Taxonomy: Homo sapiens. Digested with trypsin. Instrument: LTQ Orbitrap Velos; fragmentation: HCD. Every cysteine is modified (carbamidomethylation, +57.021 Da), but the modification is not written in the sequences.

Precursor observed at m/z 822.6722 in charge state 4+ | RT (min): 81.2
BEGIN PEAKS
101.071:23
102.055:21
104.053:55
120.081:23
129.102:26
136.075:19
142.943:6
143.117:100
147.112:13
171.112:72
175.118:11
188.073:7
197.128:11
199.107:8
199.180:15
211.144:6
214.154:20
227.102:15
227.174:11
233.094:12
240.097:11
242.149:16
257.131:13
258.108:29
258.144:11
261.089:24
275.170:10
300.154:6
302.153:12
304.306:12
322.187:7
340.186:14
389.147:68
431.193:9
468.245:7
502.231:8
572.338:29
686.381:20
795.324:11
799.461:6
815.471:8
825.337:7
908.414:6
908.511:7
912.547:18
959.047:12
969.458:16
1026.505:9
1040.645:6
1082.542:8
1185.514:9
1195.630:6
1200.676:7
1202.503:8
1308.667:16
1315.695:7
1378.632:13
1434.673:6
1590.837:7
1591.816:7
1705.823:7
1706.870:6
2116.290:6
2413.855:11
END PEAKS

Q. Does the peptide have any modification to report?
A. No, none to report.

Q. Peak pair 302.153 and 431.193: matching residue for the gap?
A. Spacing 129.040 -> glutamate (E), residue mass 129.043.

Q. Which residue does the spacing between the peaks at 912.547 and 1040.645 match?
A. Gap 128.098: lysine (K), residue mass 128.095.

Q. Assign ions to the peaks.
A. y(1) +K at 147.112, y(2) +Q at 275.170, y(5) +PSL at 572.338, y(6) +N at 686.381, y(7) +L at 799.461, y(8) +L at 912.547, y(9) +K at 1040.645, y(10) +C at 1200.676, y(11) +D at 1315.695, y(13) +QF at 1590.837, y(20)^2 at 1195.630, y(22)^2 +PE at 1308.667, b(2) +AV at 171.112, b(3) +M at 302.153, b(4) +E at 431.193, y(1)-18 at 129.102, y(2)-17 at 258.144, a(2) at 143.117, internal-PE-28 at 199.107, internal-LL-28 at 199.180, internal-IP at 211.144, internal-QI-28 at 214.154, internal-PE at 227.102, internal-LL at 227.174, internal-ME-28 at 233.094, internal-EQ-18 at 240.097, internal-QI at 242.149, internal-EQ at 258.108, internal-ME at 261.089, internal-IPE at 340.186, internal-MEQ at 389.147, internal-EQIP at 468.245, internal-MEQI at 502.231, Imm-Q at 101.071, Imm-E at 102.055, Imm-M at 104.053, Imm-F at 120.081

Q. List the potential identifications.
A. AVMEQIPEIQKDSLDQFDCKLLNPSLQK (0.99)

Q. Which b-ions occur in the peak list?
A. b2, b3 and b4.

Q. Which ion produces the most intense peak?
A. m/z: 143.117 | Ion: a(2) | Description: the first 2 residues (AV), charge 1+, minus CO

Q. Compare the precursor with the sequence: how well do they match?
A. Referenced to the computed m/z of 822.6717, the error is +0.6 ppm.